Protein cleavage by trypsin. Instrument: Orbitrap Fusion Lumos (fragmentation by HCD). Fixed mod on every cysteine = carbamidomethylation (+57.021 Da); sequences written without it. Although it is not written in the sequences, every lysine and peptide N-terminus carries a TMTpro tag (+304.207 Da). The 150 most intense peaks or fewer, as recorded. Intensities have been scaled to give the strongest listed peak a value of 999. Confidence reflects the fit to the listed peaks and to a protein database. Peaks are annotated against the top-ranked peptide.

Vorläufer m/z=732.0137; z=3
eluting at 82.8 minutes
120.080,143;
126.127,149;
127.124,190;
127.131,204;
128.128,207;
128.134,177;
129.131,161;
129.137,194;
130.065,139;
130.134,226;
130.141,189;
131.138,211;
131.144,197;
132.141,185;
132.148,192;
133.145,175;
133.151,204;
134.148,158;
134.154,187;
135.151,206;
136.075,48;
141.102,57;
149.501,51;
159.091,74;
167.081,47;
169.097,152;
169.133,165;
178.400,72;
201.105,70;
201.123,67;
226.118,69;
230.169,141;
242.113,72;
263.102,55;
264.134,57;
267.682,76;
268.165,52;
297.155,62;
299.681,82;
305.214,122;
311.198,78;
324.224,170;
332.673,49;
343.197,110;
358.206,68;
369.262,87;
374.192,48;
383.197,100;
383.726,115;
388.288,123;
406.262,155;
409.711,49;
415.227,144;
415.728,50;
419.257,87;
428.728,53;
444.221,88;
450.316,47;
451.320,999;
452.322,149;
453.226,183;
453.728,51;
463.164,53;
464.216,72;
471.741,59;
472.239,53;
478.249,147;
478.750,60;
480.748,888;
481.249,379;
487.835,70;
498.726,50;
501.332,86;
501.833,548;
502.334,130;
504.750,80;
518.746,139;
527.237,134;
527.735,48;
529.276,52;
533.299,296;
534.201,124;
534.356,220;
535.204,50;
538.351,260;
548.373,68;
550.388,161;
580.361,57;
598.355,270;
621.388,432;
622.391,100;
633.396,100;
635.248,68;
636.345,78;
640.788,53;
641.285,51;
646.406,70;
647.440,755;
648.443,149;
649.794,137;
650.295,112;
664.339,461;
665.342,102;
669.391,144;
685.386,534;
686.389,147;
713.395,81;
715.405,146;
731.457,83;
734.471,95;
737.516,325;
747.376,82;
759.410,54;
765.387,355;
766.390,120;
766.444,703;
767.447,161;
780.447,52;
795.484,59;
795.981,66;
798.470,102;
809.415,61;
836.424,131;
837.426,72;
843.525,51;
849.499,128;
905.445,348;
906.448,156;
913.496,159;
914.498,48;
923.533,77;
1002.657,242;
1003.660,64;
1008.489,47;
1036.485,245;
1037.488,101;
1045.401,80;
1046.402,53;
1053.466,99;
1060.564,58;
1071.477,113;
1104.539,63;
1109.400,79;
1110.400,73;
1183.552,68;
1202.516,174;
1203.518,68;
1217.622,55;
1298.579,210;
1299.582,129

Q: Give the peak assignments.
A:
- 451.320: y1 +K
- 598.355: y2 +M(ox)
- 299.681: y2^2
- 685.386: y3 +S
- 343.197: y3^2
- 798.470: y4 +L
- 913.496: y5 +D
- 1060.564: y6 +F
- 419.257: b1 +N
- 533.299: b2 +N
- 664.339: b3 +M
- 765.387: b4 +T
- 836.424: b5 +A
- 534.356: y2-CH4SO
- 267.682: y2-CH4SO^2
- 621.388: y3-CH4SO
- 311.198: y3-CH4SO^2
- 734.471: y4-CH4SO
- 849.499: y5-CH4SO
- 747.376: b4-H2O
- 905.445: b6-H3PO4
- 1036.485: b7-H3PO4
- 1183.552: b8-H3PO4
- 1298.579: b9-H3PO4
- 636.345: a3
- 120.080: F immonium
- 305.214: whole tag
- 126.127: reporter
- 127.124: reporter
- 127.131: reporter
- 128.128: reporter
- 128.134: reporter
- 129.131: reporter
- 129.137: reporter
- 130.134: reporter
- 130.141: reporter
- 131.138: reporter
- 131.144: reporter
- 132.141: reporter
- 132.148: reporter
- 133.145: reporter
- 133.151: reporter
- 134.148: reporter
- 134.154: reporter
- 135.151: reporter
- 452.322: y1+i
- 622.391: y3-CH4SO+i
- 665.342: b3+i
- 686.389: y3+i
- 766.390: b4+i
- 837.426: b5+i
- 906.448: b6-H3PO4+i
- 914.498: y5+i
- 1037.488: b7-H3PO4+i
- 1299.582: b9-H3PO4+i

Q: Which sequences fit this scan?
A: NNMTAS(ph)MFDLSM(ox)K - 99%

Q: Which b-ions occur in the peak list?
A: b1, b2, b3, b4 and b5.

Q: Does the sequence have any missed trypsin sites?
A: No missed sites.

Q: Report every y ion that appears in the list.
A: y1, y2, y3, y4, y5 and y6.

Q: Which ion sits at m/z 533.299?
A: m/z: 533.299 | Ion: b2 | Description: the first 2 residues (NN), charge 1+